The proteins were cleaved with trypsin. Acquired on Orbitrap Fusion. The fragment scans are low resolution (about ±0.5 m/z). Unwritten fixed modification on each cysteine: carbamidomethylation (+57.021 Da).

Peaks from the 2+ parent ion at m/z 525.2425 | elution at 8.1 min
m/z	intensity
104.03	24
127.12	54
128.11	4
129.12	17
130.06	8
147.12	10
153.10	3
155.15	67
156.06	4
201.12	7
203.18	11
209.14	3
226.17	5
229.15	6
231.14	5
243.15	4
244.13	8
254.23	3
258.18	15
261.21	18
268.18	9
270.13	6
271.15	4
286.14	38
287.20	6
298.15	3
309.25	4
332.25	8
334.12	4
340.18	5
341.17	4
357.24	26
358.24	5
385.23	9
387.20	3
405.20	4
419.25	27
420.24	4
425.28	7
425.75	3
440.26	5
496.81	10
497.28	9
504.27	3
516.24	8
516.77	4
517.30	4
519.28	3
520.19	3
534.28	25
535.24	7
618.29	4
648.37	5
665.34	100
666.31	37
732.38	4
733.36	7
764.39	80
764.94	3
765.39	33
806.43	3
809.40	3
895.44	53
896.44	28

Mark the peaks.
147.12,y1 +K
261.21,y2 +N
332.25,y3 +A
419.25,y4 +S
534.28,y5 +D
665.34,y6 +M
764.39,y7 +V
895.44,y8 +M
496.81,y9(2+) +P
155.15,b2 +GP
286.14,b3 +M
385.23,b4 +V
129.12,y1-18
243.15,y2-18
244.13,y2-17
648.37,y6-17
268.18,b3-18
127.12,a2
258.18,a3
357.24,a4
104.03,Imm-M
420.24,y4 isotope
535.24,y5 isotope
666.31,y6 isotope
896.44,y8 isotope

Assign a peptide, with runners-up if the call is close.
GPMVMDSANK
Est. probability: 99%

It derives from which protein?
Ketol-acid reductoisomerase (NADP(+)) (ilvC, A9A2E4), residues 263 to 272.